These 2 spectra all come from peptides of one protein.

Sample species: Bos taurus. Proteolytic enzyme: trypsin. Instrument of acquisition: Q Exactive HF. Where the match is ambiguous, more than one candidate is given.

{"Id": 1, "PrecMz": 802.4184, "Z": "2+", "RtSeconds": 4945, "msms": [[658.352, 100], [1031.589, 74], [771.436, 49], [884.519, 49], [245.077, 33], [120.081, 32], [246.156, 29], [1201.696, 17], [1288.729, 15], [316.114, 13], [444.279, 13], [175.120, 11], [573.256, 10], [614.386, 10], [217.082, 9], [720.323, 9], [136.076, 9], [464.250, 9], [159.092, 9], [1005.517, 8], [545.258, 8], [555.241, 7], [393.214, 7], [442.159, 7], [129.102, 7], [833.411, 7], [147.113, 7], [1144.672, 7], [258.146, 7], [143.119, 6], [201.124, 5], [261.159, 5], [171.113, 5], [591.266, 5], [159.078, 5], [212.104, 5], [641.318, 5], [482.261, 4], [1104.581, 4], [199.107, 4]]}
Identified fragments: y6+ = 658.35, y9+ = 1031.59, y7+ = 771.44, y8+ = 884.52, b2+ = 245.08, F immonium = 120.08, y2+ = 246.16, y11+ = 1201.70, y12+ = 1288.73, b3+ = 316.11, y1+ = 175.12, b6+ = 573.26, a2+ = 217.08, b7+ = 720.32, a6+ = 545.26, b6-H2O+ = 555.24, b5-H2O+ = 442.16, b8+ = 833.41, y10+ = 1144.67, int(SGL) = 258.15, int(GL-CO) = 143.12, int(LS) = 201.12, int(LF) = 261.16, int(GL) = 171.11, int(AS) = 159.08
Sequence: DEASGLFLLPLSDAR
Confidence: 0.99

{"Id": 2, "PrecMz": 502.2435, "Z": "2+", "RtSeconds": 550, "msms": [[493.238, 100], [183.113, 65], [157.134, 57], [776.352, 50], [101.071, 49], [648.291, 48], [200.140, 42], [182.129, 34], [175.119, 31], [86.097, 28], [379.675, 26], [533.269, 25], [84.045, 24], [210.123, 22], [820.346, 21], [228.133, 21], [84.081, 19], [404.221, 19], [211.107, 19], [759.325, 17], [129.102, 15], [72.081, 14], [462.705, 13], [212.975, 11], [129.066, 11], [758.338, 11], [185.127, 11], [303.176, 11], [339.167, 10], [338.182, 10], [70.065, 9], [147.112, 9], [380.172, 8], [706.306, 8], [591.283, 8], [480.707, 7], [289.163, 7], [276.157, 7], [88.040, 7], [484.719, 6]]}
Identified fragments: precursor-H2O++ = 493.24, y6+ = 776.35, a1+ = 101.07, y5+ = 648.29, a2+ = 200.14, y1+ = 175.12, y6-H2O++ = 379.68, y4+ = 533.27, E-H2O immonium = 84.05, b2-H2O+ = 210.12, b2+ = 228.13, y3+ = 404.22, b2-NH3+ = 211.11, y6-NH3+ = 759.33, V immonium = 72.08, y6-H2O+ = 758.34, y2+ = 303.18, b3-NH3+ = 339.17, b3-H2O+ = 338.18, D immonium = 88.04
Sequence: QVQDETQR
Confidence: 0.99

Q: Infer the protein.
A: Plectin (PLEC, A0A3Q1MRS3).